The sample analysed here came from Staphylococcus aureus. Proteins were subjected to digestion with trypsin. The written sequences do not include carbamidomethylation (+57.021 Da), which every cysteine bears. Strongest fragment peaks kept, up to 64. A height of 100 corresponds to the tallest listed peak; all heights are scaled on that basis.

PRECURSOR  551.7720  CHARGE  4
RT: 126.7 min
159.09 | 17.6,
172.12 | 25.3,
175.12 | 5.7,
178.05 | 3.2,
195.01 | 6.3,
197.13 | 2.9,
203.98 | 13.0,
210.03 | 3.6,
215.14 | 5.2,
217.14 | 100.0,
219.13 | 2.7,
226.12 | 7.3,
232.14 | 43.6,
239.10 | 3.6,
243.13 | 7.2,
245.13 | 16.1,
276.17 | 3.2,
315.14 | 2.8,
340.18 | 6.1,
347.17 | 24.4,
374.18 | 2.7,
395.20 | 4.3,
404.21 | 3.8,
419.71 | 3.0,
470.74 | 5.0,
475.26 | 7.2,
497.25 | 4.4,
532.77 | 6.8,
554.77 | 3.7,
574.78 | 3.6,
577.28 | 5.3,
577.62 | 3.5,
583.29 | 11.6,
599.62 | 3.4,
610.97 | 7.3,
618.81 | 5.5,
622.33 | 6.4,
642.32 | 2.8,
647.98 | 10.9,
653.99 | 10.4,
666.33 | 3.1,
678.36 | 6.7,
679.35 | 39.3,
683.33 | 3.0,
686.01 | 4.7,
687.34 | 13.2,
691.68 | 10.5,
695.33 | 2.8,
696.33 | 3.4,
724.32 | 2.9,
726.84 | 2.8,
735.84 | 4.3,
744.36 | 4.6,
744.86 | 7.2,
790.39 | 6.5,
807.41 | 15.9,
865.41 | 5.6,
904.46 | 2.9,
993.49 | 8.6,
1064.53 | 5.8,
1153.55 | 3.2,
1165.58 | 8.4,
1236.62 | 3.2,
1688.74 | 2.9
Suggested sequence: MLETNKNHATAWQGFKN[+0.9840]GR [99%]
Formula: C95H146N30O29S; Calculated mass: 2203.0593 Da; Precursor mass error: -0.2 ppm; Share of listed intensity explained: 75%; Source protein: Formate acetyltransferase (pflB, Q99WZ7); Protein positions: 1-19; Observed mass: 2203.059 Da; Residues the ladder does not order: T4-K6
Identified fragments:
217.14,a2
232.14,y2
679.35,y6
347.17,y3
159.09,y4+++
245.13,b2
807.41,y7
687.34,y12++
583.29,y10++
691.68,y18+++
653.99,y17+++
993.49,y8
1165.58,y10
610.97,y16+++
475.26,y4
744.86,y13++ iso1
243.13,internal-LE
532.77,y9++
790.39,y7-NH3
622.33,y5
340.18,y6++
1064.53,y9
175.12,y1
865.41,b15++
618.81,y11++
577.28,b15+++
215.14,internal-LE-CO
744.36,y13++
497.25,y8++
735.84,y13-NH3++
404.21,y7++
574.78,y10-NH3++
1236.62,y11
315.14,internal-WQ
374.18,b3